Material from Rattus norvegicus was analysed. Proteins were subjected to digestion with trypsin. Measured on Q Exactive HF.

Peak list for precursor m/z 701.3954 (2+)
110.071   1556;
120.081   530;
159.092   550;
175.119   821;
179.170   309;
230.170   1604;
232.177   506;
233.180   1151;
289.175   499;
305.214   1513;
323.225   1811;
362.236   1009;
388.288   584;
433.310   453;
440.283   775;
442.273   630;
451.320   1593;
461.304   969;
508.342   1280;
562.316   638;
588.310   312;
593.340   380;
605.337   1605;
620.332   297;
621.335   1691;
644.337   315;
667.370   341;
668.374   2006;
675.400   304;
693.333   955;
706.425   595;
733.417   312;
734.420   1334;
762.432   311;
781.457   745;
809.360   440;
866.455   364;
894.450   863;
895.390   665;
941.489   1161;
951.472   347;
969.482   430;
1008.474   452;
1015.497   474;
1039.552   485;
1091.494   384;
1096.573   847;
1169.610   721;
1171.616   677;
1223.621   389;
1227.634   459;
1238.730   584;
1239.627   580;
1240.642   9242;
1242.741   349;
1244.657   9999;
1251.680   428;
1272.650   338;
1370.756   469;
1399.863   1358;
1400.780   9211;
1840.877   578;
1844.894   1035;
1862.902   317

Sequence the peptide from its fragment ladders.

Charge 2+ and m/z 701.3954 put the neutral mass of the precursor at 1400.776 Da.

y ladder from the C-terminus, baseline water + proton = 19.018:
y1 451.320: +432.302 = K(+304.21)
y2 508.342: +57.022 = G
y3 668.374: +160.032 = C(+57.02)
y4 781.457: +113.083 = L/I
y5 941.489: +160.032 = C(+57.02)
The whole peptide (MH+) lies 460.29 above the last y ion, matching tentatively R, or G + V, after taking off the terminal +304.21, order unknown

The b ladder begins at 1.007 (a proton) and is read from the N-terminus:
b1 362.236: +361.229 = G with the terminal +304.21
b2 461.304: +99.068 = V
b3 621.335: +160.031 = C(+57.02)
b4 734.420: +113.085 = L/I
b5 894.450: +160.030 = C(+57.02)
b6 951.472: +57.022 = G
Last b -> MH+ - H2O (whole peptide): 432.30 = K(+304.21)

The peptide matched here is [TMTpro]-GVC[Carbamidomethyl]IC[Carbamidomethyl]GK[TMTpro]; its mass is calculated as 1400.777 Da. Note that the steps do not separate L from I.

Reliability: 0.99
Peak assignments: {"y3": 668.374, "b3": 621.335, "y1": 451.320, "intact tag": 305.214, "b4": 734.420, "y2": 508.342, "y5": 941.489, "b1": 362.236, "b2": 461.304, "b5": 894.450, "y4": 781.457, "a4": 706.425, "a2": 433.310, "a3": 593.340, "a5": 866.455, "b6": 951.472}